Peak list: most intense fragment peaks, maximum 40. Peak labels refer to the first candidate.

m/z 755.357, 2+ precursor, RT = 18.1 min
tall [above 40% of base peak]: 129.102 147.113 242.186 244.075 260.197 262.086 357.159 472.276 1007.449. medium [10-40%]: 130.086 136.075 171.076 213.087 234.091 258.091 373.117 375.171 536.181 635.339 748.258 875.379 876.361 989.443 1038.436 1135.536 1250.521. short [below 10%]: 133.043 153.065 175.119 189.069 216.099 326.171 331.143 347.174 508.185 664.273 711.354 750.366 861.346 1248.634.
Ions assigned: y1 (147.113), y2 (260.197), y4 (472.276), y5 (635.339), y6 (750.366), y8 (1007.449), y9 (1135.536), y10 (1248.634), b2 (262.086), b3 (375.171), b7 (875.379), b8 (1038.436), b10 (1250.521), y1-H2O (129.102), y1-NH3 (130.086), y2-H2O (242.186), y8-H2O (989.443), b2-H2O (244.075), b3-H2O (357.159), a1 (133.043), a2 (234.091), a3 (347.174), int(PD) (213.087), int(PC[Carbamidomethyl]) (258.091), int(PDI) (326.171), int(PC[Carbamidomethyl]D) (373.117), int(PC[Carbamidomethyl]DY) (536.181), int(PC[Carbamidomethyl]DYPD) (748.258), imm. Y (136.075)
Peptide matches:
1. C[Carbamidomethyl]TLKPC[Carbamidomethyl]DYPDIK (0.99)
Molecular formula: C65H104N16O21S2
Calculated mass: 1508.7003 Da
Backbone bonds with an ion: 8 of 11
Protein's organism: Homo sapiens
Precursor neutral mass: 1508.699 Da

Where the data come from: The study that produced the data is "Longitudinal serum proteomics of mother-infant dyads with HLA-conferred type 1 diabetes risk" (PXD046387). The analysed material came from Homo sapiens. Conditions of this sample: material: serum; clinical group: HLA-conferred type 1 diabetes risk; time: time of delivery. The proteins had been digested by trypsin. Fragment spectra were generated by HCD and measured on Q Exactive HF.